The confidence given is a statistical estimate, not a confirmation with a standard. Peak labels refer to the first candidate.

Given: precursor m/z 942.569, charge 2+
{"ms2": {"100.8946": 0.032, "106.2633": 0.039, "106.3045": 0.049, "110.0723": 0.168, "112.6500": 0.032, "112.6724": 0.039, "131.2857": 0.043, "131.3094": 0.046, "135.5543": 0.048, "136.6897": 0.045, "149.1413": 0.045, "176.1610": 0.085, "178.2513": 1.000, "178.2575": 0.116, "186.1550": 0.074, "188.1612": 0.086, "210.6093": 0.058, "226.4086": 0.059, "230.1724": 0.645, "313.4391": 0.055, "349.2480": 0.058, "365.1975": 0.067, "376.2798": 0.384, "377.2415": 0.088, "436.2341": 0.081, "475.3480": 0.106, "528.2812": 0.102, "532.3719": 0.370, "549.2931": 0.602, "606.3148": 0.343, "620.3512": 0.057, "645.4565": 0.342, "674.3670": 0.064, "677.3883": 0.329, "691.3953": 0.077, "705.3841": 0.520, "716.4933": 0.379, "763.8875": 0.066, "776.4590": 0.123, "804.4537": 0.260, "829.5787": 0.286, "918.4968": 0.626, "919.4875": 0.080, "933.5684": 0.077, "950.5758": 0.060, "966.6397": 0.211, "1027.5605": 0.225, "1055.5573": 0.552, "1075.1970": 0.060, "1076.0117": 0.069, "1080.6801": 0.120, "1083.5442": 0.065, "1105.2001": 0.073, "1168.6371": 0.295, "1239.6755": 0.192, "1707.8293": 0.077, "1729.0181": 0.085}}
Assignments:
y_1 +K[TMT6plex] 376.2798
y_2 +V 475.3480
y_3 +G 532.3719
y_4 +L 645.4565
y_5 +A 716.4933
y_6 +L 829.5787
y_7 +H 966.6397
y_8 +N 1080.6801
b_1 +[TMT6plex]-F 377.2415
b_3 +GD 549.2931
b_4 +G 606.3148
b_5 +V 705.3841
b_6 +V 804.4537
b_7 +N 918.4968
b_8 +H 1055.5573
b_8(2+) 528.2812
b_9 +L 1168.6371
b_10 +A 1239.6755
a_1 349.2480
a_5 677.3883
a_6 776.4590
a_8 1027.5605
prec-18(2+) 933.5684
int NHL 365.1975
int NHLA 436.2341
H immonium 110.0723
whole tag 230.1724
Top candidate: [TMT6plex]-FGDGVVNHLALGVK[TMT6plex]
Est. probability: 99%
Alternatives: none found
Monoisotopic mass: 1883.1035 Da | Matched intensity: 73% | Bonds covered: 12 of 13 | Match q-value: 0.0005 | Source protein: Glyoxalase/bleomycin resistance protein/dioxygenase (Dhaf_1334, B8G272) | Residues: 67-80 | Species: Desulfitobacterium hafniense | Order taken from the database: G2-D3

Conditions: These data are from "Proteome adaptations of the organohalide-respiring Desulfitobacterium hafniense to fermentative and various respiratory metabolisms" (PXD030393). The analysed material came from Desulfitobacterium hafniense DCB-2. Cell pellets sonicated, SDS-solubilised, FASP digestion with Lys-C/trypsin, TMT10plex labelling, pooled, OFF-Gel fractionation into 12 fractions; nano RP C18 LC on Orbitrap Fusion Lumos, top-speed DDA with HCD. Recorded for this sample: strain: DCB-2; material: cells; extract: OFF-Gel peptide fraction; fraction: 09. The protease here was trypsin. Fragmentation was carried out by HCD, with Orbitrap Fusion Lumos as the instrument.